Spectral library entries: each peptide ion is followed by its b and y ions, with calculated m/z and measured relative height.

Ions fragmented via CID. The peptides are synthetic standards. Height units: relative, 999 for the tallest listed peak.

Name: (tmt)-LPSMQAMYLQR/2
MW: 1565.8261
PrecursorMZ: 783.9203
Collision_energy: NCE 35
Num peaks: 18
343.254 290 b1
416.262 20 y3
440.307 10 b2
527.339 30 b3
579.325 30 y4
612.797 40 y10^2
658.380 40 b4
710.365 40 y5
786.438 10 b5
857.475 50 b6
909.461 40 y7
988.516 100 b7
1040.502 30 y8
1127.534 40 y9
1151.579 60 b8
1224.586 999 y10
1264.663 40 b9
1392.722 40 b10

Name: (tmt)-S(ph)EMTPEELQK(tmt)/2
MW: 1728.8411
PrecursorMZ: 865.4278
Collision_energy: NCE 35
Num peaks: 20
376.276 180 y1
397.169 70 b1
486.782 30 y6^2
504.334 100 y2
526.211 30 b2
537.306 10 y7^2
617.418 240 y3
657.252 150 b3
667.347 10 y9^2
746.461 120 y4
758.299 80 b4
875.504 20 y5
972.556 999 y6
984.395 60 b6
1073.604 250 y7
1113.437 80 b7
1204.645 130 y8
1226.521 50 b8
1333.687 100 y9
1354.580 50 b9

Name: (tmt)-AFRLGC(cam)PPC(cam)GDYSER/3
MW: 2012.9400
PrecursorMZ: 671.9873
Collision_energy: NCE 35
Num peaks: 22
301.207 10 b1
302.692 10 b3^2
387.745 20 b5^2
448.276 10 b2
467.760 50 b6^2
492.198 30 y8^2
516.287 30 b7^2
540.724 100 y9^2
554.257 380 y4
564.813 10 b8^2
644.828 30 b9^2
726.305 30 y6
730.852 999 b11^2
774.482 20 b5
812.384 80 b12^2
855.900 90 b13^2
857.377 40 y14^2
886.336 30 y7
920.421 210 b14^2
934.513 30 b6
983.389 70 y8
1080.442 90 y9

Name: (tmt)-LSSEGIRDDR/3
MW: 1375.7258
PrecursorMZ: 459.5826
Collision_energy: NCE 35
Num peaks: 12
175.119 240 y1
290.146 679 y2
343.254 27 b1
366.193 266 y6^2
405.173 27 y3
430.286 40 b2
486.787 27 b7^2
517.318 67 b3
544.301 999 b8^2
601.814 280 b9^2
646.361 200 b4
703.382 53 b5

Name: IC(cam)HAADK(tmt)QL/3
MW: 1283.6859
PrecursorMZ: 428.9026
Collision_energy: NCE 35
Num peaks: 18
132.102 30 y1
260.160 30 y2
277.131 20 b5^2
334.645 90 b6^2
366.726 10 y4^2
402.245 40 y5^2
411.181 230 b3
437.763 10 y6^2
482.218 20 b4
506.293 50 y7^2
513.274 460 b7^2
553.255 40 b5
577.303 999 b8^2
586.308 210 y8^2
617.418 10 y3
668.282 20 b6
732.445 10 y4
1011.578 10 y7

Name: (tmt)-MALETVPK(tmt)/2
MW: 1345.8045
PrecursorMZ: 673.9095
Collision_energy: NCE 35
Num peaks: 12
361.211 150 b1
376.276 90 y1
432.248 230 b2
473.328 999 y2
545.332 230 b3
572.397 80 y3
674.374 20 b4
775.422 250 b5
802.487 150 y5
874.491 300 b6
915.571 100 y6
986.608 110 y7

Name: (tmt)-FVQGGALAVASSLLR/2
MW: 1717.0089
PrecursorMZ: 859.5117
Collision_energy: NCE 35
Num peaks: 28
288.203 10 y2
377.239 619 b1
401.287 30 y3
476.307 470 b2
488.319 60 y4
557.833 10 y12^2
575.351 90 y5
604.366 440 b3
646.388 230 y6
661.387 150 b4
718.409 200 b5
745.457 200 y7
789.446 569 b6
816.494 310 y8
902.530 370 b7
929.578 270 y9
973.567 500 b8
1000.615 130 y10
1057.636 270 y11
1072.635 330 b9
1114.658 999 y12
1143.672 170 b10
1230.704 80 b11
1242.716 859 y13
1317.736 30 b12
1341.785 709 y14
1430.820 30 b13
1543.905 140 b14

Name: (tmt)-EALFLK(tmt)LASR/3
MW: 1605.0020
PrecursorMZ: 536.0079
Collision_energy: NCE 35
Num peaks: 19
175.119 90 y1
262.151 30 y2
333.188 40 y3
359.213 140 b1
402.269 60 y5^2
430.250 130 b2
446.272 90 y4
458.811 60 y6^2
543.334 200 b3
580.876 999 b6^2
588.887 170 y8^2
624.406 300 y9^2
637.418 639 b7^2
672.936 769 b8^2
690.402 240 b4
716.452 609 b9^2
803.530 90 y5
916.614 70 y6
1063.682 30 y7

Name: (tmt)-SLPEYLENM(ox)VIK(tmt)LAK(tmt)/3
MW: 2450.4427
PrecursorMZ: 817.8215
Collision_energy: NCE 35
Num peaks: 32
317.202 323 b1
376.276 384 y1
430.286 507 b2
447.313 338 y2
459.331 169 y4^2
515.873 246 y5^2
527.339 15 b3
560.397 369 y3
565.407 200 y6^2
638.925 77 y7^2
656.382 323 b4
695.946 230 y8^2
760.468 154 y9^2
819.445 92 b5
898.541 184 y11^2
917.655 400 y4
932.529 261 b6
946.534 369 b12^2
963.063 46 y12^2
1003.076 277 b13^2
1011.589 999 y13^2
1030.739 277 y5
1038.594 230 b14^2
1061.572 277 b7
1068.131 184 y14^2
1129.807 123 y6
1175.615 108 b8
1276.843 15 y7
1322.650 31 b9
1390.886 15 y8
1421.718 31 b10
1534.802 31 b11

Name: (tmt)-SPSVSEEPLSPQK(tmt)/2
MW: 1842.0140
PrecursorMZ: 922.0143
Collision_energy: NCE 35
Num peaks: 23
317.202 180 b1
376.276 190 y1
501.287 130 b3
504.334 50 y2
514.303 30 y7^2
600.355 220 b4
601.387 999 y3
687.387 120 b5
688.419 529 y4
763.917 120 y12^2
801.503 50 y5
816.430 250 b6
898.556 909 y6
945.473 739 b7
1027.599 150 y7
1042.525 30 b8
1155.609 170 b9
1156.641 200 y8
1242.641 250 b10
1243.673 480 y9
1342.742 20 y10
1467.753 10 b12
1526.826 230 y12

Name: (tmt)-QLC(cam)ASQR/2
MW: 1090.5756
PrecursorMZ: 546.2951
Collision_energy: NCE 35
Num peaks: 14
175.119 413 y1
231.127 46 y4^2
303.178 149 y2
311.142 23 y5^2
358.229 792 b1
390.210 264 y3
461.247 299 y4
471.313 517 b2
621.277 494 y5
631.344 620 b3
702.381 861 b4
734.361 999 y6
789.413 666 b5
917.471 689 b6

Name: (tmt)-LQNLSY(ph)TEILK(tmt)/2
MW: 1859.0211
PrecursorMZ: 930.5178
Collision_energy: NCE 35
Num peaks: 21
343.254 320 b1
376.276 999 y1
471.313 559 b2
489.360 779 y2
585.356 589 b3
602.444 519 y3
638.344 20 y8^2
698.440 589 b4
731.486 190 y4
759.394 40 y10^2
785.472 320 b5
832.534 440 y5
1028.502 170 b6
1075.564 260 y6
1129.549 120 b7
1162.596 669 y7
1258.592 559 b8
1275.680 410 y8
1371.676 699 b9
1389.723 450 y9
1484.760 809 b10